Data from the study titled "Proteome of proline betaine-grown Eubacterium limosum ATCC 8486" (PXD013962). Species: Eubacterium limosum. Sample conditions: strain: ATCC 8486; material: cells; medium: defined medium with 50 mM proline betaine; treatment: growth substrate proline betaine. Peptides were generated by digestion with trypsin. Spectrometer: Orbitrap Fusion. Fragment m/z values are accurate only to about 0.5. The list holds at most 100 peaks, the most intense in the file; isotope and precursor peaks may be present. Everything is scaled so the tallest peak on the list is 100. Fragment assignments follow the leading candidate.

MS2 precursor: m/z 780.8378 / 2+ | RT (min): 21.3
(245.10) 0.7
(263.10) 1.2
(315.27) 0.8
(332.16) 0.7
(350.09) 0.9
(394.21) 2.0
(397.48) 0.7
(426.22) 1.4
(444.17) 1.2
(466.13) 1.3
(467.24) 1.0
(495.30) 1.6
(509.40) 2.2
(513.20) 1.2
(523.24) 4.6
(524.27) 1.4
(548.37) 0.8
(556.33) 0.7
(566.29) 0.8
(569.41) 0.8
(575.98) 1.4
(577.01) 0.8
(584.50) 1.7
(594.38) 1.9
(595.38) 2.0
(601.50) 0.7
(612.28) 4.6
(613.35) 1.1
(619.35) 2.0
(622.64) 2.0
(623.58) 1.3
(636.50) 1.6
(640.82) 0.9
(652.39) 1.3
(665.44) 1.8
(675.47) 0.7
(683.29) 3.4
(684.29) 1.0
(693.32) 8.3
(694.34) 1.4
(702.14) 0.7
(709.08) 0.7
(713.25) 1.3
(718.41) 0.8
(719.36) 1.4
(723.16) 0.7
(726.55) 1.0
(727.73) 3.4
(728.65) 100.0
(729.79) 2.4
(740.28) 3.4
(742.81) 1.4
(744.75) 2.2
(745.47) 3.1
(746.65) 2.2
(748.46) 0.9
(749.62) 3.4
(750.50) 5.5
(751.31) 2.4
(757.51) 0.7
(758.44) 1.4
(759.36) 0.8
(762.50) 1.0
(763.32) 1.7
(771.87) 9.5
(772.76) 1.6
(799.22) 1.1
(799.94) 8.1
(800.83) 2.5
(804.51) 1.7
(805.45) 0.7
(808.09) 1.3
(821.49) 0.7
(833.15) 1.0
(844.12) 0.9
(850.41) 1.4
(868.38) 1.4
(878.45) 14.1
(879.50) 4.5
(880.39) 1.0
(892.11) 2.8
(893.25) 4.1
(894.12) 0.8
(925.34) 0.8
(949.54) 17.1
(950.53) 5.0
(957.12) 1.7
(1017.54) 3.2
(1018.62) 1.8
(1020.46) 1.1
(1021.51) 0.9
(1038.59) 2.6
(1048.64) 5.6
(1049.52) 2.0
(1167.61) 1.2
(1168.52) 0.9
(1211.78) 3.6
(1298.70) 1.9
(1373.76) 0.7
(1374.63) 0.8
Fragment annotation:
394.21 y3 +C[+57.0215]SK
523.24 y4 +E
693.32 y6 +GI
878.45 y8 +GQ
949.54 y9 +A
1048.64 y10 +V
612.28 b5
683.29 b6 +A
740.28 b7 +G
1038.59 b10 +QGI
771.87 p-18^2
524.27 y4 isotope
613.35 b5 isotope
684.29 b6 isotope
694.34 y6 isotope
879.50 y8 isotope
950.53 y9 isotope
1049.52 y10 isotope
Sequence: M[+15.9949]DSYVAGQGIEC[+57.0215]SK
Conf.: 0.99
Competing matches: -
Modifications: oxidation on M1 and carbamidomethylation on C12 | Formula: C63H101N17O25S2 | Mass error: +0.9 ppm | Cleavages seen: 7 of 13 | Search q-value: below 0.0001 | Precursor neutral mass: 1559.661 Da | Order not shown by the fragments: M1-Y4, G9-I10, C12-K14